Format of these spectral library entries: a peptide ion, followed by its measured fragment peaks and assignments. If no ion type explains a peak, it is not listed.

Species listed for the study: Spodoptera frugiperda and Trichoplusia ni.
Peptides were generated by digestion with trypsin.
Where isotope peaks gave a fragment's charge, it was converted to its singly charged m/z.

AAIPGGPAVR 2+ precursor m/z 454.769
143.08 2 b2
155.08 2 int. PG
175.12 2 y1
211.14 1 int. IP
212.10 1 int. PGG
256.17 2 b3
380.19 1 int. PGGPA
442.28 2 y4
479.26 1 int. PGGPAV
499.30 6 y5
556.32 20 y6
636.35 2 y7-NH3
653.37 100 y7
766.46 2 y8
Estimated probability: 99%

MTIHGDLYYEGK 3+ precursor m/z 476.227
129.10 10 y1-H2O
136.08 47 immonium Y
147.11 8 y1
186.12 6 y2-H2O
204.13 33 y2
205.10 6 a2
310.12 10 int. HGD
315.17 17 y3-H2O
333.18 19 y3
352.20 9 int. TIH
409.22 8 int. TIHG
423.20 8 int. IHGD
496.24 42 y4
655.29 23 b6
659.30 19 y5
740.38 5 a7
768.37 16 b7
772.39 8 y6
944.44 43 y8
1081.50 100 y9
1295.63 14 y11
Estimated probability: 99%

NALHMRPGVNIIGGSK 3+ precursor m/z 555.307
129.10 10 y1-H2O
147.11 8 y1
158.09 19 a2
186.09 20 b2
228.13 23 int. NI
234.15 3 y2
251.15 3 int. LH
299.17 7 b3
327.20 4 int. VNI
348.19 14 y4
461.28 3 y5
493.61 17 y14^3
517.29 9 y15^3
549.33 3 y11^2
549.63 8 parent-NH3^3
602.33 8 b11^2
688.40 4 y7
941.54 3 y10
1090.56 16 b10
1228.68 64 y12
1365.74 100 y13
1478.83 56 y14
1663.90 49 parent
Estimated probability: 99%

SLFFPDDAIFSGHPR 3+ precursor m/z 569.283
120.08 55 immonium F
173.13 66 a2
201.12 35 b2
272.17 25 y2
328.11 10 int. PDD
348.19 9 b3
399.15 29 int. PDDA
466.25 9 y4
553.29 28 y5
679.84 10 y12^2
700.35 78 y6
1114.53 23 y10
1211.58 100 y11
Estimated probability: 99%

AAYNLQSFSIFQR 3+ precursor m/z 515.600
120.08 54 immonium F
136.08 32 immonium Y
175.12 6 y1
278.11 14 int. YN
420.19 9 b4
450.25 59 y3
563.33 29 y4
650.36 100 y5
797.44 16 y6
884.47 42 y7
Estimated probability: 99%

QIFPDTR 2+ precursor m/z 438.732
120.08 41 immonium F
175.12 8 y1
213.09 2 int. PD
214.16 23 a2
224.14 20 b2-H2O
225.12 31 b2-NH3
242.15 5 b2
244.63 16 y4^2
276.17 100 y2
371.21 6 b3-H2O
391.19 10 y3
471.22 3 y4-NH3
488.25 50 y4
583.29 3 b5-H2O
618.29 2 y5-NH3
635.32 57 y5
Estimated probability: 98%